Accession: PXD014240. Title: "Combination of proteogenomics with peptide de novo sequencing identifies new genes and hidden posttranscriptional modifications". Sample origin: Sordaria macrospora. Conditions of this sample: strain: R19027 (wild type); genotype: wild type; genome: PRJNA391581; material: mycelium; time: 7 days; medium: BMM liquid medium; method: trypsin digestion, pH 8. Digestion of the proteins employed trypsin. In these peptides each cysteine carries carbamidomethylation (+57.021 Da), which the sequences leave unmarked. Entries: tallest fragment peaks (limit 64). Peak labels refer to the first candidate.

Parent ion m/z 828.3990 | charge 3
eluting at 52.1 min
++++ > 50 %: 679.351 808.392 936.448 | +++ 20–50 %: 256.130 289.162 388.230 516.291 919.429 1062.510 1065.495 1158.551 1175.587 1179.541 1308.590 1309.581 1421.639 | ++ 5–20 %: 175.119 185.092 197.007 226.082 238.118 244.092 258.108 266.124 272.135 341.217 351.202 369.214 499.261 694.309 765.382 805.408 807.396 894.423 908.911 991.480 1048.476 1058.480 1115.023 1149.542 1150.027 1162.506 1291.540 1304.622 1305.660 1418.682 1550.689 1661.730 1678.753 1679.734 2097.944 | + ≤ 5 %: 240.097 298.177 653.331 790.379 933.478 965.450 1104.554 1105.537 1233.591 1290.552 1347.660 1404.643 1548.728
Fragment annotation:
ion	m/z
y1 +R	175.119
y2 +N	289.162
y3 +V	388.230
y4 +Q	516.291
y5 +Y	679.351
y6 +E	808.392
y7 +Q	936.448
y8 +E	1065.495
y9 +N	1179.541
y10 +E	1308.590
y11 +L	1421.639
y12 +E	1550.689
y13 +Q	1678.753
b3 +APS	256.130
b4 +L	369.214
b8	805.408
b9 +Q	933.478
b10 +E	1062.510
b11 +L	1175.587
b12 +E	1304.622
b13 +N	1418.682
b18++	1048.476
y2-NH3	272.135
y4-NH3	499.261
y6-H2O	790.379
y7-NH3	919.429
y9-NH3	1162.506
y10-H2O	1290.552
y10-NH3	1291.540
y11-NH3	1404.643
y13-NH3	1661.730
y17-NH3	2097.944
y18-H2O++	1105.537
y19-NH3++	1149.542
b3-H2O	238.118
b4-H2O	351.202
b16-NH3++	894.423
a4	341.217
int PS	185.092
int EN-H2O	226.082
int QE-H2O	240.097
int EN	244.092
int QE	258.108
int HQ	266.124
int PSL	298.177
ID: APSLGELHQELENEQEYQVNR
Confidence: 99%
Mods: none
Calculated monoisotopic mass: 2482.1724 Da
Error: +1.1 ppm
Share of listed intensity explained: 81%
Backbone bonds with an ion: 15 of 20
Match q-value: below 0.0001
Observed mass: 2482.175 Da
Residues whose order the peaks leave open: A1-S3, G5-H8